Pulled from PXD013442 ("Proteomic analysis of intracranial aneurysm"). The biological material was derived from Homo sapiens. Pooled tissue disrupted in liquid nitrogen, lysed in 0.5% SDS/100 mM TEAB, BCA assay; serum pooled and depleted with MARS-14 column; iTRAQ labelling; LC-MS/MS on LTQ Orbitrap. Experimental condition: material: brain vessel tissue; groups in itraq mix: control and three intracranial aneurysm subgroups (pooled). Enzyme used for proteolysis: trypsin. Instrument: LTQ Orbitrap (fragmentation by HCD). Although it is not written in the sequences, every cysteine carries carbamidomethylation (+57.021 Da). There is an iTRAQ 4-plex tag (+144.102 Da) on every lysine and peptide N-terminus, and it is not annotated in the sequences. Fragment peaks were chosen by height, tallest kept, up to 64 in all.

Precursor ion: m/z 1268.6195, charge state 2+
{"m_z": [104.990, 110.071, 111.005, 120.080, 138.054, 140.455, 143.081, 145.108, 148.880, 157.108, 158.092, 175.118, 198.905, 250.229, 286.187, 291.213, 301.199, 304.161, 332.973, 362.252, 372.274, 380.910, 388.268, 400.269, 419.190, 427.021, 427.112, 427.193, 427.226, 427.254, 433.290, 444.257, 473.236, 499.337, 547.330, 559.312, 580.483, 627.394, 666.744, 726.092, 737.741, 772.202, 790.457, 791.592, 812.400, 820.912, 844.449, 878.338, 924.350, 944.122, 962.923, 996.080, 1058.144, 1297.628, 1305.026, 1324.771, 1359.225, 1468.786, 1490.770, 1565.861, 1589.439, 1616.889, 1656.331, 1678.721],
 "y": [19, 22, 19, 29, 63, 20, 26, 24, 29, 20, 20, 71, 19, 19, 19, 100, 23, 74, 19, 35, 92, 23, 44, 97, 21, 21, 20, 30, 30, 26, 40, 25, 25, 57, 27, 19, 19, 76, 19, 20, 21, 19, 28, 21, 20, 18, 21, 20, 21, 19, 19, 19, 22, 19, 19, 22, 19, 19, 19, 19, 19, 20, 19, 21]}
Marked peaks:
y1 +R: 175.118
y2 +E: 304.161
y3 +D: 419.190
b2 +VG: 301.199
b3 +V: 400.269
b4 +V: 499.337
b5 +Q: 627.394
b6 +Y: 790.457
y1-18: 157.108
y1-17: 158.092
a3: 372.274
imm(H): 110.071
imm(F): 120.080
cleaved tag: 145.108
Proposed peptide: VGVVQYSHEGTFEAIQLDDER
Reliability: good
PTMs: only the fixed ones; Elemental formula: C108[13C]3H170N29[15N]O38; Monoisotopic mass: 2535.2363 Da; Mass error: -4.7 ppm; Protein's organism: Homo sapiens; Observed mass: 2535.224 Da; Order not shown by the fragments: V1-G2, S7-D18